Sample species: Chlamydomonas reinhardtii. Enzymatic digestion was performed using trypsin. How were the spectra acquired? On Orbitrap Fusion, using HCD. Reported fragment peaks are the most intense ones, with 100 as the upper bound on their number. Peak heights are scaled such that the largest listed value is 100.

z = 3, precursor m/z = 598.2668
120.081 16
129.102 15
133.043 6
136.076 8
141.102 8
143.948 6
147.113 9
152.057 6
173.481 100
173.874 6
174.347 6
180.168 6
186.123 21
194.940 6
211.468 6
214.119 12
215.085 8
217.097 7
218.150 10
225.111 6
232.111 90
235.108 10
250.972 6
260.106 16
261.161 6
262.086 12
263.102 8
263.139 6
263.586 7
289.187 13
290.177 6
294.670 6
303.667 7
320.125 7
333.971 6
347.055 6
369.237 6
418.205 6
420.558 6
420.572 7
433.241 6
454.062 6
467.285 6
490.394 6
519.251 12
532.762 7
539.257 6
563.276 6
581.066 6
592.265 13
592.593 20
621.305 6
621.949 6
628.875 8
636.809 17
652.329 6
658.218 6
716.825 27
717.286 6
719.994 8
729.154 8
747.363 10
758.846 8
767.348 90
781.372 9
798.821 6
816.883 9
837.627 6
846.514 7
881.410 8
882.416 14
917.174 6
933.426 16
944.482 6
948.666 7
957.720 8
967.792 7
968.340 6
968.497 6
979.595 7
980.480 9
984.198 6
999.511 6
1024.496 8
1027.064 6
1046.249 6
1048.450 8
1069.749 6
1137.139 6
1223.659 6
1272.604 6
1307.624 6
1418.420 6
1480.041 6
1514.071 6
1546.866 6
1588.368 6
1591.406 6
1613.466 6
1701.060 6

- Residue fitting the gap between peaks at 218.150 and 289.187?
  The spacing comes out at 71.037. That corresponds to alanine (A), residue mass 71.037.

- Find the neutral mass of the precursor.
  That works out to 1791.779 Da: (m/z − 1.00728) × 3.

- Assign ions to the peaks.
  [(147.113, "y1"), (218.150, "y2"), (289.187, "y3"), (652.329, "y6"), (781.372, "y7"), (1024.496, "y9"), (563.276, "y10++"), (1272.604, "y11"), (636.809, "y11++"), (716.825, "y12++"), (767.348, "y13++"), (816.883, "y14++"), (260.106, "b2"), (717.286, "b11++"), (129.102, "y1-H2O"), (133.043, "a1"), (232.111, "a2"), (592.265, "p-H2O+++"), (592.593, "p-NH3+++"), (214.119, "internal AAA"), (120.081, "imm F"), (136.076, "imm Y")]

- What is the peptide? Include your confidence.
  C(cam)VTC(cam)FTDKEEYAAAK
Match confidence: 0.99